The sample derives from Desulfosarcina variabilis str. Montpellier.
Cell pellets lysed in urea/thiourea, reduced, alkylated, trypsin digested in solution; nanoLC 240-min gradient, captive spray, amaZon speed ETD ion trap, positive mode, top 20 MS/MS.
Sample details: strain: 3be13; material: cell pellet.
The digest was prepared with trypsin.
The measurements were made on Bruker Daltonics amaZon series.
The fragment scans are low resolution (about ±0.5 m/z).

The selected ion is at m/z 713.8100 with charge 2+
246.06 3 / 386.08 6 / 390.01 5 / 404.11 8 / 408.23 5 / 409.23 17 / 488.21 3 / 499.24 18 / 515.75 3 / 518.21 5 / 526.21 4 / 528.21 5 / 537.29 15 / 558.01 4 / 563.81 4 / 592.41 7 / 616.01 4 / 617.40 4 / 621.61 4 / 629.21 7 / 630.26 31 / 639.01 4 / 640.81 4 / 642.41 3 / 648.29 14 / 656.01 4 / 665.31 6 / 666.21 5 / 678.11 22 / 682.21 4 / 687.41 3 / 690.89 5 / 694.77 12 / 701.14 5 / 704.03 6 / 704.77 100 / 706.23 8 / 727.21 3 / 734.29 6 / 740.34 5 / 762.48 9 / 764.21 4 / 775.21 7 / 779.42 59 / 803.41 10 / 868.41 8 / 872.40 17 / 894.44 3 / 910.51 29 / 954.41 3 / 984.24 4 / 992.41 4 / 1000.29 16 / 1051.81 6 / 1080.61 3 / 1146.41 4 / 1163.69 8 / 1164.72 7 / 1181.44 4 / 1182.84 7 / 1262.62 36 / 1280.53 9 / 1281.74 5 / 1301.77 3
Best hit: ENC[+57.0215]LMNQQYVK, near certain
Modified residues: carbamidomethylation on C3
Matched intensity: 64%
Backbone bonds with an ion: 9 of 10
Order not fixed by the main ion series: E1-N2
Peak assignments:
704.77: precursor-H2O²⁺
779.42: y6
1262.62: b10-H2O
630.26: b5-H2O
910.51: y7
499.24: b4-H2O
872.40: b7-H2O
409.23: y3
1000.29: b8-H2O
537.29: y4
648.29: b5
1280.53: b10
762.48: y6-NH3 or b6
404.11: b3
592.41: y9²⁺
734.29: a6
386.08: b3-H2O
665.31: y5
1181.44: b9
246.06: y2